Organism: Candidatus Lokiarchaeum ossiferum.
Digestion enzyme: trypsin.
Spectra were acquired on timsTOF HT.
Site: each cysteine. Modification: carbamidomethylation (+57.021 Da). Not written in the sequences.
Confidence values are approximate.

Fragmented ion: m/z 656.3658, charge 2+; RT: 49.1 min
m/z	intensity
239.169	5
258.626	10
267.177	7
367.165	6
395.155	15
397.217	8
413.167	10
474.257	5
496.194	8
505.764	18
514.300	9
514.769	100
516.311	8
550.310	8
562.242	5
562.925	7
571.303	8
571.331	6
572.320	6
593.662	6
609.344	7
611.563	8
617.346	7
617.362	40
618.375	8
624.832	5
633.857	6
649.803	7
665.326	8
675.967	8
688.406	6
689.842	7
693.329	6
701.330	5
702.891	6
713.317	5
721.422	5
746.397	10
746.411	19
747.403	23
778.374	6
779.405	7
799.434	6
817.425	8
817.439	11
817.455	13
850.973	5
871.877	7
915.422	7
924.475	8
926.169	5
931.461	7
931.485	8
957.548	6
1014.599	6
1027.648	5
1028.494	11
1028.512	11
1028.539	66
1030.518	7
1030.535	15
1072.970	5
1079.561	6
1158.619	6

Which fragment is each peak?
514.769  y9++
1028.539  y9
617.362  y5
746.411  y6
505.764  y9-H2O++
817.439  y7
931.485  y8
571.303  y10++
516.311  y4
779.405  b8-NH3
799.434  y7-H2O

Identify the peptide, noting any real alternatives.
IGLPNAETLIDR, probability 0.99